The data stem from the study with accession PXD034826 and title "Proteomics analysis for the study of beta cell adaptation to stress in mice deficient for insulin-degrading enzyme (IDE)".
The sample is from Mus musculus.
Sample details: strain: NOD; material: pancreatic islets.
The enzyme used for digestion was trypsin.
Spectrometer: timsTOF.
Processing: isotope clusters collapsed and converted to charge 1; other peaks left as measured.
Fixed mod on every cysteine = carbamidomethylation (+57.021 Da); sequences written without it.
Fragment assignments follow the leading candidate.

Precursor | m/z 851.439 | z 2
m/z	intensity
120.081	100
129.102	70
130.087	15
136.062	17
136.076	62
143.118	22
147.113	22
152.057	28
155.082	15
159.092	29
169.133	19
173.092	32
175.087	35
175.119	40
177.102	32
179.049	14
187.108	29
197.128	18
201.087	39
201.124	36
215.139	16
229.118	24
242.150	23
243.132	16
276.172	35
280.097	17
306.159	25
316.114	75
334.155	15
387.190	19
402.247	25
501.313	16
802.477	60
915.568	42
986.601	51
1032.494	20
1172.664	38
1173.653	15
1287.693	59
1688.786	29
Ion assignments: b3 at 316.114, y7 at 802.477, y12 at 1287.693, y9 at 986.601, y8 at 915.568, y1 at 175.119, b2 at 201.087, y11 at 1172.664, a2 at 173.092, y3 at 402.247, y4 at 501.313
Candidates:
  AEDVDGEALSTLVLNR: 99%
Calculated mass: 1700.8581 Da
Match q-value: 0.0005
Protein match: 60 kDa heat shock protein, mitochondrial (Hspd1, P63038)
Residues: 275-290
Stretches of unproven order: A1-E2, G6-E7, S10-L12, L14-N15